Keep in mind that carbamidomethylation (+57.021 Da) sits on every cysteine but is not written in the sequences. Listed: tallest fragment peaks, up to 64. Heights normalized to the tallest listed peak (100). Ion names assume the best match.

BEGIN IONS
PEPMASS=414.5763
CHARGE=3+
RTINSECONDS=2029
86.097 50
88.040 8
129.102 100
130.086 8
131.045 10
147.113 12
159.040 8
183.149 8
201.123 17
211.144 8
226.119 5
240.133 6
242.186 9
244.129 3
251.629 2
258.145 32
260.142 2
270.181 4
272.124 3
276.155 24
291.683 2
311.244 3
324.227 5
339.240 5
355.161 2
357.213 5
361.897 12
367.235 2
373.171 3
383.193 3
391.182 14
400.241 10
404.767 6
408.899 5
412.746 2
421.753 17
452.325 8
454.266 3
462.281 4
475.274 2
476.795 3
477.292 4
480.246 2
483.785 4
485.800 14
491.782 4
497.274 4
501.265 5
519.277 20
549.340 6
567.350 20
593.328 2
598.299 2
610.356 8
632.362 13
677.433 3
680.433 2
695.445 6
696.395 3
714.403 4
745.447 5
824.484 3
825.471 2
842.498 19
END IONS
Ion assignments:
86.097  immonium L/I
88.040  immonium D
129.102  y1-H2O
130.086  y1-NH3
131.045  a1
147.113  y1
159.040  b1
183.149  internal-PI-CO
211.144  internal-PI
240.133  b4-H2O++
242.186  internal-IK
244.129  a2
251.629  y4-NH3++
258.145  y2-H2O
260.142  y4++
272.124  b2
276.155  y2
324.227  internal-PII
339.240  internal-IKP
357.213  internal-IKD
361.897  y9+++
373.171  y3-H2O
383.193  b3-NH3
391.182  y3
408.899  p-NH3+++
412.746  y7-H2O++
421.753  y7++
452.325  internal-IKPI
475.274  b8-NH3++
476.795  y8-H2O++
477.292  y8-NH3++
480.246  b4-NH3
483.785  b8++
485.800  y8++
497.274  b4
501.265  y4-H2O
519.277  y4
567.350  internal-PIIKD
593.328  b5-NH3
610.356  b5
632.362  y5
696.395  internal-PIIKDE
745.447  y6
824.484  y7-H2O
825.471  y7-NH3
842.498  y7
First choice: [+43.0058]-DIKPIIKDEK (0.99)
Modified residues: carbamylation on the N-terminus | Calculated monoisotopic mass: 1240.7027 Da | Intensity explained: 86% | Backbone bonds with an ion: 9 of 9 | Protein match: Scaffold attachment factor B2 (SAFB2, Q14151) | Residues: 389-398 | Residues the ladder does not order: none

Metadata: The sample was taken from Homo sapiens. Sample conditions: strain: U2OS; treatment: hydroxyurea; time: 2 h; extract: His10-SUMO-2 conjugate purification (denaturing). The protein sample was treated with trypsin for digestion. The fragmentation method was HCD.